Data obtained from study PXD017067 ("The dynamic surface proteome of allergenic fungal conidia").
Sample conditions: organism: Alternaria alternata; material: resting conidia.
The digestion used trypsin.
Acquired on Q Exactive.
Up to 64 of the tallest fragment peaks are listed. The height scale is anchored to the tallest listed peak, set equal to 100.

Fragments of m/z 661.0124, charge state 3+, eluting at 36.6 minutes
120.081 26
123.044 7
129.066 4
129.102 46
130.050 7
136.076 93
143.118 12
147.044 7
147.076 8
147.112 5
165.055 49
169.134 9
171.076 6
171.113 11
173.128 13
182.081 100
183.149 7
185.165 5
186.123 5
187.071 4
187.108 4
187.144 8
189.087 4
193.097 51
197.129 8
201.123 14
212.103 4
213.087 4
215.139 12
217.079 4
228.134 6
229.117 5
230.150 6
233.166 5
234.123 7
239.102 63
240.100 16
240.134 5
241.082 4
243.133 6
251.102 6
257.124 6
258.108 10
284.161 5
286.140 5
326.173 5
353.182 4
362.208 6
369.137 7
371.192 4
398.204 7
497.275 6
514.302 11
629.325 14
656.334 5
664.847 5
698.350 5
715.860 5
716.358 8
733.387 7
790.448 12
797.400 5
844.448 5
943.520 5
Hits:
1. KTANVDSKVQQELTSLGY (confidence 99%)
Mods: none
Elemental formula: C85H141N23O31
Calculated monoisotopic mass: 1980.0164 Da
Error: -0.5 ppm
Share of listed intensity explained: 58%
Bonds covered: 9 of 17
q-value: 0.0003
Observed mass: 1980.015 Da
Order not fixed by the main ion series: K1-T2, A3-V5, Q10-E12, L13-L16
Interpreted peaks:
120.081 26 ?
123.044 7 ?
129.066 4 ?
129.102 46 ?
130.050 7 ?
136.076 93 imm(Y)
143.118 12 int. LG-CO
147.044 7 ?
147.076 8 ?
147.112 5 ?
165.055 49 ?
169.134 9 ?
171.076 6 int. TS-H2O
171.113 11 int. LG
173.128 13 int. SL-CO
182.081 100 y(1)+
183.149 7 ?
185.165 5 ?
186.123 5 ?
187.071 4 ?
187.108 4 ?
187.144 8 int. LT-CO
189.087 4 int. TS
193.097 51 ?
197.129 8 int. LT-H2O
201.123 14 int. SL
212.103 4 ?
213.087 4 ?
215.139 12 int. LT
217.079 4 ?
228.134 6 int. VQ
229.117 5 ?
230.150 6 b(2)+
233.166 5 ?
234.123 7 ?
239.102 63 y(2)+
240.100 16 int. QE-H2O
240.134 5 ?
241.082 4 ?
243.133 6 int. EL
251.102 6 ?
257.124 6 int. QQ
258.108 10 int. QE
284.161 5 b(3)-NH3+
286.140 5 ?
326.173 5 ?
353.182 4 int. QEL-H2O
362.208 6 ?
369.137 7 ?
371.192 4 int. QEL
398.204 7 b(4)-NH3+
497.275 6 b(5)-NH3+
514.302 11 b(5)+
629.325 14 b(6)+
656.334 5 b(12)-NH3++
664.847 5 b(12)++
698.350 5 b(7)-H2O+
715.860 5 ?
716.358 8 b(7)+
733.387 7 ?
790.448 12 ?
797.400 5 ?
844.448 5 b(8)+
943.520 5 b(9)+